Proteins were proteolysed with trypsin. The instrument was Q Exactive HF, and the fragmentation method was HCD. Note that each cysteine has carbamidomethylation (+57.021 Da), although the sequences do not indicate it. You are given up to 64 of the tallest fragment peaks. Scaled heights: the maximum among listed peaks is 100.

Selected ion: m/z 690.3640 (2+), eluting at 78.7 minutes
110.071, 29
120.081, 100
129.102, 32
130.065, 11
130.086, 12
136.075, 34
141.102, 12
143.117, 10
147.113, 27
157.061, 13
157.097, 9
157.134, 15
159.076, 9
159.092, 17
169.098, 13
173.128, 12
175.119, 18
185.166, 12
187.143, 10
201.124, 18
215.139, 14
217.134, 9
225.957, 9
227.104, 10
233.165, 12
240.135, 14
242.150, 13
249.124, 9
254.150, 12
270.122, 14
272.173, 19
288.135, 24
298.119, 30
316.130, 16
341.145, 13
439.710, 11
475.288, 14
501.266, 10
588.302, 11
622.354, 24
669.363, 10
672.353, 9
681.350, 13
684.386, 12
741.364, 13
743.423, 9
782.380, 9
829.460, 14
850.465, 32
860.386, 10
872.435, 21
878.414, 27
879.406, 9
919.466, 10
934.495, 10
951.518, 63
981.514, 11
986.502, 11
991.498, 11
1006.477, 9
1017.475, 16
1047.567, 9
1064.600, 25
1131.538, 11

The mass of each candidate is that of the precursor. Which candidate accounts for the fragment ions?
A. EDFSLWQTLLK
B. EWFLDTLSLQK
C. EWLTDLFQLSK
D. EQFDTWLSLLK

Best fit: C
How many b and y ions match? 1 for A, 4 for B, 7 for C and 1 for D.

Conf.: 99%
Marked peaks: F immonium 120.081; y(1)-H2O 129.102; y(1)-NH3 130.086; y(1) 147.113; W immonium 159.092; a(2) 288.135; b(2)-H2O 298.119; b(2) 316.130; y(4) 475.288; y(5) 622.354; prec-H2O++ 681.350; y(7) 850.465; y(8)-NH3 934.495; y(8) 951.518; y(9)-NH3 1047.567; y(9) 1064.600